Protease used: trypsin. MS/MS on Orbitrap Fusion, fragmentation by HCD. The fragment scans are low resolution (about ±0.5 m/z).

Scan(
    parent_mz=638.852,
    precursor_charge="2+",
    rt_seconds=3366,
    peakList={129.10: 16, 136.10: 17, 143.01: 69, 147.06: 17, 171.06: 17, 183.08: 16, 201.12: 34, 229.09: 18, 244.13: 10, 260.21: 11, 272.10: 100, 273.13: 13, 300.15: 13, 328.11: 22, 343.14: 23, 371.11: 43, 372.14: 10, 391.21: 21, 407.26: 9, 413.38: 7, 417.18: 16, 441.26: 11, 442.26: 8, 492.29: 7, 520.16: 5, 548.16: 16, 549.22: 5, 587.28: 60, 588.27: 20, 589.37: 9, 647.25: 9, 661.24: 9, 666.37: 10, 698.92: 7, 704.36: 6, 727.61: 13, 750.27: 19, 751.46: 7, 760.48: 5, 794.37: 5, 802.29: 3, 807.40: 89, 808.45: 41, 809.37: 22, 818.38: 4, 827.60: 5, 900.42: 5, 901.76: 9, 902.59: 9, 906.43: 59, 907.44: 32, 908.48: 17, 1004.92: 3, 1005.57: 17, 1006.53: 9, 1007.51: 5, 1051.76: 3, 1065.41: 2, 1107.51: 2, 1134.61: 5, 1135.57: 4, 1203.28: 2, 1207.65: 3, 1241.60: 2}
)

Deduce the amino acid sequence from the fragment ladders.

The precursor is at m/z 638.852, its charge is 2+, and its neutral mass is 1275.689 Da.

Here is the y series, read from the C-terminus and starting from water plus a proton (19.018):
y1 147.06: +128.04 = K/Q
y2 260.21: +113.15 = L/I
y3 391.21: +131.00 = M
y5 587.28: +196.07 = a gap that fits P + V (order open)
y6 750.27: +162.99 = Y
y7 807.40: +57.13 = G
y8 906.43: +99.03 = V
y9 1005.57: +99.14 = V
y10 1134.61: +129.04 = E
The whole peptide (MH+) lies 142.09 above the last y ion, matching possibly A + A

b series, read from the N-terminus, beginning at a proton (1.007):
b2 143.01: +142.00 = possibly A + A
b3 272.10: +129.09 = E
b4 371.11: +99.01 = V

Result: {142.00}EVVGY{196.07}ML(K/Q), incomplete where a mass is shown. L is written for L/I.

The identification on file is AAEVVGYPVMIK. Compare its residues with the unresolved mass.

The gap of 142.00 is AA, calculated 142.074.
The gap of 196.07 is PV, calculated 196.121.
Its calculated mass is 1275.690 Da, and the precursor gives 1275.689.

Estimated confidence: 99%
Annotated peaks: 147.06 = y1; 260.21 = y2; 391.21 = y3; 587.28 = y5; 750.27 = y6; 807.40 = y7; 906.43 = y8; 1005.57 = y9; 1134.61 = y10; 143.01 = b2; 272.10 = b3; 371.11 = b4; 129.10 = y1-H2O; 244.13 = a3; 343.14 = a4; 136.10 = imm. Y; 372.14 = b4 isotope; 588.27 = y5 isotope; 751.46 = y6 isotope; 808.45 = y7 isotope; 907.44 = y8 isotope; 1006.53 = y9 isotope; 1135.57 = y10 isotope